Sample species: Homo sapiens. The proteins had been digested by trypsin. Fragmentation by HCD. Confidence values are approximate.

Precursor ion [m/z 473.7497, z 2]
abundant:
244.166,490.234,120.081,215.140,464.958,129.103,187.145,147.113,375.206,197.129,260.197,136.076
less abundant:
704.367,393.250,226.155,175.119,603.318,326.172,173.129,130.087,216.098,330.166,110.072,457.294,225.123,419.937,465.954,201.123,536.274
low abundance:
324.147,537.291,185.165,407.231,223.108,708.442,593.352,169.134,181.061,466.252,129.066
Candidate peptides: {"ELTLDMPK": "confident, 99%"}
Molecular formula: C41H71N9O14S
Monoisotopic mass: 945.4841 Da
Precursor mass error: +0.8 ppm
Intensity explained: 49%
Bonds covered: 6 of 7
Protein match: Calpain-6 (CAPN6, Q9Y6Q1)
Taxon: Homo sapiens
Measured neutral mass: 945.485 Da
Peak assignments: y1 at 147.113 | y2 at 244.166 | y3 at 375.206 | y4 at 490.234 | y5 at 603.318 | y6 at 704.367 | y1-H2O at 129.103 | y1-NH3 at 130.087 | y2-H2O at 226.155 | b2-H2O at 225.123 | b3-H2O at 326.172 | a2 at 215.140 | TLD internal at 330.166